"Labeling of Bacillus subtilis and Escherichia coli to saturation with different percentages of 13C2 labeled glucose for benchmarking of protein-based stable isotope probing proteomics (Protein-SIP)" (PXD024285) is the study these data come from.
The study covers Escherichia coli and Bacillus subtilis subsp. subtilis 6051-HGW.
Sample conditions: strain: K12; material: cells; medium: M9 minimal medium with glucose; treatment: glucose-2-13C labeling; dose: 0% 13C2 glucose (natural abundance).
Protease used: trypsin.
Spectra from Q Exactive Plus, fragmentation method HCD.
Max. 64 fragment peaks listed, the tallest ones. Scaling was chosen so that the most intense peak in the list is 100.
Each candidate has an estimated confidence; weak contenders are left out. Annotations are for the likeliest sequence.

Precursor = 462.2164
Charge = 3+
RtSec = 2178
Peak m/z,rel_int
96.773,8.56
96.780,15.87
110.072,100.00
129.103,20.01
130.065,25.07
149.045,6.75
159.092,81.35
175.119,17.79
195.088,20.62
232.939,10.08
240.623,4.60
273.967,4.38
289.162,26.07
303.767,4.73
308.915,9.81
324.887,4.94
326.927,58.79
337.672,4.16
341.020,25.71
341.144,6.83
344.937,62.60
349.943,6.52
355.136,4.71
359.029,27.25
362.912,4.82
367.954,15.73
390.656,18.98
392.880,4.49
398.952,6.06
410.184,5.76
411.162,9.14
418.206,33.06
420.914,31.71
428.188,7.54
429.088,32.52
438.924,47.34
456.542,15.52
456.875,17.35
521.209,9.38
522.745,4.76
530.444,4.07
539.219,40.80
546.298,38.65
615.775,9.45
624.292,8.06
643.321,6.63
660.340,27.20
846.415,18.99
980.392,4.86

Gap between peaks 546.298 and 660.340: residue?
The separation is 114.042, consistent with asparagine (N) at residue mass 114.043.

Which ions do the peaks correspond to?
110.072,imm(H)
159.092,imm(W)
175.119,y1
195.088,b2
289.162,y2
411.162,b4
418.206,y3
456.542,precursor-NH3+++
456.875,precursor-NH3+++ isotope
521.209,b5-H2O
522.745,y8-NH3++
539.219,b5
546.298,y4
615.775,y10-NH3++
624.292,y10++
643.321,y5-NH3
660.340,y5
846.415,y6

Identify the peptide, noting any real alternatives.
HGESQWNKENR (99%)

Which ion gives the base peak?
The peak at m/z 110.072 belongs to imm(H), i.e. the immonium ion of histidine.